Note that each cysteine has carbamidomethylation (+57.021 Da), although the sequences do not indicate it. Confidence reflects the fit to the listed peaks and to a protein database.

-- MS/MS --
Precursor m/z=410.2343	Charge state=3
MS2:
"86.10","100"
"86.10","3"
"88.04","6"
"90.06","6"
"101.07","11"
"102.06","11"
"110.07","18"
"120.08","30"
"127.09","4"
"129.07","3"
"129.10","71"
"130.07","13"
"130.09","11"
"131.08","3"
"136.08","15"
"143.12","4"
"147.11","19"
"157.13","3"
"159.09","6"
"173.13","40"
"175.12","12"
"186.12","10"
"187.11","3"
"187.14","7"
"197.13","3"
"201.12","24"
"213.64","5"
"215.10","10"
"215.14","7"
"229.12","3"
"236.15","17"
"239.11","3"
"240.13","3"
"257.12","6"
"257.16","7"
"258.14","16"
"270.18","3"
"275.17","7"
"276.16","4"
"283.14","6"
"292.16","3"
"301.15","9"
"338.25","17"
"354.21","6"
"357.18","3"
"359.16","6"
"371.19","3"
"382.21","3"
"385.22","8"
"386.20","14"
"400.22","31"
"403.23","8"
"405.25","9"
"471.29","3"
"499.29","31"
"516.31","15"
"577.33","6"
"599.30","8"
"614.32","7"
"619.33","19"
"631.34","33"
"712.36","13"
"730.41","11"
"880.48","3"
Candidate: GKDVVVDIQQK
Confidence in the match: 99%
Elemental formula: C53H93N15O18 | Theoretical neutral mass: 1227.6823 Da | Mass error: -1.0 ppm | Bond coverage: 9 of 10 | Source protein: Nuclear migration protein nudC (NEMVEDRAFT_v1g161193, A7RPB6) | Position in protein: 180-190 | Organism: Nematostella vectensis
Ions assigned:
- 86.10: immonium L/I
- 88.04: immonium D
- 101.07: immonium Q
- 129.10: y1-H2O
- 130.09: y1-NH3
- 147.11: y1
- 186.12: b2
- 187.11: int DV-CO
- 201.12: int DI-CO
- 215.10: int DV
- 229.12: int DI
- 257.12: int QQ
- 257.16: y2-H2O
- 258.14: y2-NH3
- 275.17: y2
- 283.14: b3-H2O
- 301.15: b3
- 382.21: b4-H2O
- 385.22: y3-H2O
- 386.20: y3-NH3
- 400.22: b4
- 403.23: y3
- 471.29: a5
- 499.29: b5
- 516.31: y4
- 577.33: y10-H2O++
- 614.32: y5-NH3
- 631.34: y5
- 730.41: y6

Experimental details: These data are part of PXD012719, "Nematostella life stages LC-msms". Organism of origin: Nematostella vectensis. The protease here was trypsin. The instrument in this experiment was Q Exactive. Fragment peaks have been charge-reduced to 1+ wherever their charge could be determined.